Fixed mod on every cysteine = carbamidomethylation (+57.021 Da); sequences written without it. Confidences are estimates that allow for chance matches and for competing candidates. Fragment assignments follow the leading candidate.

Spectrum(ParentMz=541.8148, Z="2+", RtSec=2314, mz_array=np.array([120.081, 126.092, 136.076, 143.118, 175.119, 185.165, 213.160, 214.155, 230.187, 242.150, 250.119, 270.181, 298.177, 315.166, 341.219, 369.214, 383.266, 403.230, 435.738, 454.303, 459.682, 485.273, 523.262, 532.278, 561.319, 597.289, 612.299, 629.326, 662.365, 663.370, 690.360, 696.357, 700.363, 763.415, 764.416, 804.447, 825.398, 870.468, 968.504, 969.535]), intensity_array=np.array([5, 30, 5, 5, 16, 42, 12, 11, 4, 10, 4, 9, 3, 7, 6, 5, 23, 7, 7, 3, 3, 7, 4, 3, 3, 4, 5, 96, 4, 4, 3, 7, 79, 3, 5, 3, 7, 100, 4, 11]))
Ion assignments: 175.119: y1 +R | 403.230: y3 +LD | 532.278: y4 +E | 629.326: y5 +P | 315.166: y5^2 | 700.363: y6 +A | 870.468: y7 +K[+42.0106] | 435.738: y7^2 | 969.535: y8 +V | 485.273: y8^2 | 213.160: b2 +IV | 383.266: b3 +K[+42.0106] | 454.303: b4 +A | 612.299: y5-NH3 | 663.370: b6-NH3 | 185.165: a2 | 214.155: int(K[+42.0106]A-CO) | 242.150: int(K[+42.0106]A) | 270.181: int(VK[+42.0106]) | 341.219: int(VK[+42.0106]A) | 126.092: K(ac)-NH3 immonium | 143.118: K(ac) immonium
Suggested sequence: IVK[+42.0106]APELDR (prob. 90%)
Precursor error: +1.7 ppm
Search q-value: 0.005
Measured neutral mass: 1081.615 Da

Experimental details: The sample under study is from Moorella thermoacetica ATCC 39073. Enzyme: trypsin. MS/MS on Orbitrap Fusion Lumos, fragmentation by HCD.